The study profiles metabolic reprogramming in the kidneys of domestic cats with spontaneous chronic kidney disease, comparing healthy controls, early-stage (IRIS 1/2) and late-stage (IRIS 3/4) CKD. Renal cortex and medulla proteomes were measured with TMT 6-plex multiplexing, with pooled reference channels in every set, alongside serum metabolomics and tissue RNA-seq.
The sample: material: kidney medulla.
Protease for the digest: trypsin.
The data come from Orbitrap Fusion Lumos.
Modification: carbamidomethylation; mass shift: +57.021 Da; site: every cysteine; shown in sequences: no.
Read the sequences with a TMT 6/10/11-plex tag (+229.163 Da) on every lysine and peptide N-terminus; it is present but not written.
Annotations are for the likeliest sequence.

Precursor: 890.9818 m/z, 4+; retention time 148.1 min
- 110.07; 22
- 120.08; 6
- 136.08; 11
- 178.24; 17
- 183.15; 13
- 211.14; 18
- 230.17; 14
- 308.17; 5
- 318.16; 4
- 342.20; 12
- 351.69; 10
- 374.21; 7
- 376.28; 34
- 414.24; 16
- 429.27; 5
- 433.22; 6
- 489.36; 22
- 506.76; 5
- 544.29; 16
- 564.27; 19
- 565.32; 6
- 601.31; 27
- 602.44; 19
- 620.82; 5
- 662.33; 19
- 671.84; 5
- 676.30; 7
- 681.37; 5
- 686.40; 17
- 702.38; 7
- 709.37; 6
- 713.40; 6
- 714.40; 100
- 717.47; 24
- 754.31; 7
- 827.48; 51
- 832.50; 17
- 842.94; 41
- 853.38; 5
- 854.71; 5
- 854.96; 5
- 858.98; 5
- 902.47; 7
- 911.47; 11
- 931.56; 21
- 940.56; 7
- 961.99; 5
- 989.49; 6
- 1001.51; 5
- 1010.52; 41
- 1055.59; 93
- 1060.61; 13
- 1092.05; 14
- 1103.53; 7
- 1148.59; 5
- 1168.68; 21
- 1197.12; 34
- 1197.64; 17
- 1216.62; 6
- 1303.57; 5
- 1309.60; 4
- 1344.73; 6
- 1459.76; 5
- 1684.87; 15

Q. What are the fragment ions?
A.
y1	376.28
y2	489.36
y3	602.44
y4	717.47
y5	832.50
y6	931.56
y7	1060.61
y9	1344.73
y10	1459.76
y12	1684.87
y12(2+)	842.94
y13(2+)	911.47
y14(2+)	961.99
y15(2+)	1010.52
y16(2+)	1092.05
y17(2+)	1148.59
y18(2+)	1197.12
b2	429.27
b3	544.29
b4	601.31
b5	714.40
b6	827.48
b7	940.56
b8	1055.59
b9	1168.68
y13-18(2+)	902.47
y15-18(2+)	1001.51
a5	686.40
int. LP-28	183.15
int. LP	211.14
int. ILD	342.20
int. PLY	374.21
int. PTHPQD	676.30
int. PLYPTH	709.37
int. PQDFHE	754.31
Imm-H	110.07
Imm-F	120.08
Imm-Y	136.08
tag ion	230.17

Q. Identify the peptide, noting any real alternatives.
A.
1) AQDGIILDLPLYPTHPQDFHEVDDLIK (99%)

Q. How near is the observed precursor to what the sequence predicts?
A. The deviation from the calculated m/z of 890.9815 is +0.4 ppm.